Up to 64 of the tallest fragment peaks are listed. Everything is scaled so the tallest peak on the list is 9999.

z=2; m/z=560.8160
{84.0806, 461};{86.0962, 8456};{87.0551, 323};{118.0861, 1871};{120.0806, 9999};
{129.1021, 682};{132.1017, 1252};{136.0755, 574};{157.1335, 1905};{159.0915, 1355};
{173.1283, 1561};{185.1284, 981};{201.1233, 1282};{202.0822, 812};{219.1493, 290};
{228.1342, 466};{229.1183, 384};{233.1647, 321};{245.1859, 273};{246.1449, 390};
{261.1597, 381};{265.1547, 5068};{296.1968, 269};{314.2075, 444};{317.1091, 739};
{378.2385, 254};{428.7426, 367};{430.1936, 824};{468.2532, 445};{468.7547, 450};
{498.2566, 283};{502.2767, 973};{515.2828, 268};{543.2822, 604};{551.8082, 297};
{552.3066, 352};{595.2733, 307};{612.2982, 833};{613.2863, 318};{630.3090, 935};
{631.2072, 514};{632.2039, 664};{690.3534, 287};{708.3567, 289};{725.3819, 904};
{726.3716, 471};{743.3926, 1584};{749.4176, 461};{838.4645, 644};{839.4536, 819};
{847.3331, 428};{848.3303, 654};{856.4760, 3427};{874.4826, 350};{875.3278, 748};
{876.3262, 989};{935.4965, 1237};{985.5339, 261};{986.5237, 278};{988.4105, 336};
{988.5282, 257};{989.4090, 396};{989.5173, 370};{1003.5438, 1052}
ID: SLINSDIIFV [almost certain]
Modified residues: none; Chemical formula: C52H85N11O16; Intensity explained: 71%; Backbone bonds with an ion: 7 of 9; Protein's organism: Homo sapiens
Ions assigned:
86.0962 → immonium L/I
87.0551 → immonium N
118.0861 → y1
120.0806 → immonium F
173.1283 → a2
201.1233 → b2
202.0822 → internal-NS
228.1342 → internal-IN
229.1183 → internal-DI
233.1647 → internal-IF-CO
261.1597 → internal-IF
265.1547 → y2
296.1968 → b3-H2O
314.2075 → b3
317.1091 → internal-NSD
378.2385 → y3
430.1936 → internal-INSD
498.2566 → b5-NH3
515.2828 → b5
551.8082 → prec-H2O 2+
552.3066 → prec-NH3 2+
612.2982 → b6-H2O
613.2863 → b6-NH3
630.3090 → b6
725.3819 → b7-H2O
726.3716 → b7-NH3
743.3926 → b7
838.4645 → b8-H2O
839.4536 → b8-NH3
856.4760 → b8
985.5339 → b9-H2O
986.5237 → b9-NH3
1003.5438 → b9
Looks chimeric with: ALWDKLFNL, charge 2, m/z 560.31; its peaks: y1 132.1017, b2 185.1284, y2 246.1449, y6 749.4176, b7 874.4826, y7 935.4965, b8 988.5282

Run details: Sample source (organism): Homo sapiens. The sample: run type: fraction series; strain: SK-N-MC expressing HLA-A*02:01; material: cells; health: Ewing sarcoma; treatment: interferon gamma; dose: 100 IU/mL; time: 24 h; extract: HLA class I peptides (bb7.2 immunoprecipitation); fraction: 9. The experiment did not involve protease digestion of the sample. Acquisition details: instrument Orbitrap Fusion, fragmentation HCD.